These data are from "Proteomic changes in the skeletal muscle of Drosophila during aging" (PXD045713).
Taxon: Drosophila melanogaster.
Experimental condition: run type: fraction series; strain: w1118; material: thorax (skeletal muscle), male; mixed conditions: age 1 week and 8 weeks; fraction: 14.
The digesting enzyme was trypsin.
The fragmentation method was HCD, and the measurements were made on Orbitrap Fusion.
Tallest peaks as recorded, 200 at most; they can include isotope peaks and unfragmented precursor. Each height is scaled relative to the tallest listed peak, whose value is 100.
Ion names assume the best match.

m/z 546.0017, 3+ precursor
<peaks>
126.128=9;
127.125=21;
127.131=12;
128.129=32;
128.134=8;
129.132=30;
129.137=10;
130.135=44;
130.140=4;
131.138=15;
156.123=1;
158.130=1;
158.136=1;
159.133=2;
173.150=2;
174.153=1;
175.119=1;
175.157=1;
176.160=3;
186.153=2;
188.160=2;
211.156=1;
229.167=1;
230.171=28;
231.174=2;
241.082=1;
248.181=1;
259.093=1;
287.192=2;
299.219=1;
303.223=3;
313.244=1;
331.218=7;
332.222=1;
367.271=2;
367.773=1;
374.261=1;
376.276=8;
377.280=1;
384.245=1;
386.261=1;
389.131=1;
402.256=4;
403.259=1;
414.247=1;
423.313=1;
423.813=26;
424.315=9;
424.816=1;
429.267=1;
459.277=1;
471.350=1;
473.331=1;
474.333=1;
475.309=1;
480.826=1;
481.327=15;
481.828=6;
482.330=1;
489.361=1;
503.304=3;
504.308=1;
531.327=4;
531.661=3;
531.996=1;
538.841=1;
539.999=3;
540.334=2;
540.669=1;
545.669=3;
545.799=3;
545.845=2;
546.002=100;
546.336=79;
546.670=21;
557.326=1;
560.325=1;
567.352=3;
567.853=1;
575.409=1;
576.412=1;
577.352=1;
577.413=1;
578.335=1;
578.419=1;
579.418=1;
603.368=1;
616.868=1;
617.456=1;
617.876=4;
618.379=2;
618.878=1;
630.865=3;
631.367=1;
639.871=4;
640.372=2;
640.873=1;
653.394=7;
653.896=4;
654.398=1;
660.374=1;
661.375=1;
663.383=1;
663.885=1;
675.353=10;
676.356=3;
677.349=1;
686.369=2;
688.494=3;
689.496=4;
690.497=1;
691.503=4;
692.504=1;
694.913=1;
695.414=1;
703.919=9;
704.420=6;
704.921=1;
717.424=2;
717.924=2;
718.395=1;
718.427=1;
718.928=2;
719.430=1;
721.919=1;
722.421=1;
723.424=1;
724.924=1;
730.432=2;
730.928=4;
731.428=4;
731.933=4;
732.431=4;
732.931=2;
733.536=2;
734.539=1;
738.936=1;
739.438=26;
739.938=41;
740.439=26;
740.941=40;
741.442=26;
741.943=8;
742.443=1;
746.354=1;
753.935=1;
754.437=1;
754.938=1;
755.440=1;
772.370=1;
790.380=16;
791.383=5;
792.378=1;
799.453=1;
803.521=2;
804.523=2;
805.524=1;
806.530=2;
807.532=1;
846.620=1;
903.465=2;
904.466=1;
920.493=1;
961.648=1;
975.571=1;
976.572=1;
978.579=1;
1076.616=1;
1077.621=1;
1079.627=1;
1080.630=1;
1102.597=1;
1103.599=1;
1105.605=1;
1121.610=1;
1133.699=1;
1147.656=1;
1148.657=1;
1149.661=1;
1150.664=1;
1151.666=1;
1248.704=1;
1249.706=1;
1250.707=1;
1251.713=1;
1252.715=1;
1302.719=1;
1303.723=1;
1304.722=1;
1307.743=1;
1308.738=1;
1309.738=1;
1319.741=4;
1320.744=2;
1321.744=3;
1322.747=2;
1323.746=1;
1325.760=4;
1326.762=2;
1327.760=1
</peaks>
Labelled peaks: 376.28: y1; 733.54: y2; 367.27: y2 2+; 846.62: y3; 423.81: y3 2+; 961.65: y4; 481.33: y4 2+; 538.84: y5 2+; 1133.70: y6; 567.35: y6 2+; 617.88: y7 2+; 653.39: y8 2+; 331.22: b1; 402.26: b2; 503.30: b3; 560.33: b4; 675.35: b5; 790.38: b6; 903.47: b7; 630.87: b8 2+; 384.25: b2-H2O; 772.37: b6-H2O; 303.22: a1; 374.26: a2; 475.31: a3; 540.00: parent-H2O 3+; 546.00: parent 3+; 389.13: internal TGDD; 230.17: tag ion; 126.13: reporter; 127.13: reporter; 127.13: reporter; 128.13: reporter; 128.13: reporter; 129.13: reporter; 129.14: reporter; 130.14: reporter; 130.14: reporter; 131.14: reporter; 231.17: tag ion iso1; 332.22: b1 iso1; 367.77: y2 2+ iso1; 377.28: y1 iso1; 403.26: b2 iso1; 424.32: y3 2+ iso1; 424.82: y3 2+ iso2; 481.83: y4 2+ iso1; 482.33: y4 2+ iso2; 504.31: b3 iso1; 540.33: parent-H2O 3+ iso1; 540.67: parent-H2O 3+ iso2; 546.34: parent 3+ iso1; 546.67: parent 3+ iso2; 567.85: y6 2+ iso1; 618.38: y7 2+ iso1; 618.88: y7 2+ iso2; 631.37: b8 2+ iso1; 653.90: y8 2+ iso1; 654.40: y8 2+ iso2; 676.36: b5 iso1; 734.54: y2 iso1; 791.38: b6 iso1; 904.47: b7 iso1
Potential peptides:
1. (+229.16)-TATGDDIK(+229.16)K(+229.16) (confidence 99%)
Molecular formula: C63[13C]12H129N14[15N]3O22; Monoisotopic mass: 1634.9812 Da; Order not shown by the fragments: none